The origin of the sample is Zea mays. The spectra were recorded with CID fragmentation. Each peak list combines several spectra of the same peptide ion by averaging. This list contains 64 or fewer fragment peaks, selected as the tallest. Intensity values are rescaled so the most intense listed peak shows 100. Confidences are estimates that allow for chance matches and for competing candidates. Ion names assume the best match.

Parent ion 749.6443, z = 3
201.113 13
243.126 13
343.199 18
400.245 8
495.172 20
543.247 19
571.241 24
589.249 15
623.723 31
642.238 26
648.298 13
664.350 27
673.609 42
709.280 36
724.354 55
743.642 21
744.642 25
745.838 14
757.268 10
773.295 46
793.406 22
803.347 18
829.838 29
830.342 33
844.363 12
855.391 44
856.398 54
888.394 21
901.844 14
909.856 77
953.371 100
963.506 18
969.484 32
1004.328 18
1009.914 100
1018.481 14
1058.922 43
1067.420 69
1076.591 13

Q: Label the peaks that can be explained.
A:
ion	m/z
y3	495.172
b5-H2O	571.241
y4	642.238
y16+++	673.609
y11++	709.280
prec-H2O+++	743.642
y5	757.268
y12++	773.295
y13++	829.838
y13++ isotope	830.342
y14++	909.856
y15++	953.371
y16++	1009.914
y17-NH3++	1058.922
y17++	1067.420

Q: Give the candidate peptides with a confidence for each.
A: LDLSC(cam)LQGIEDDMDFC(cam)C(cam)R, very strong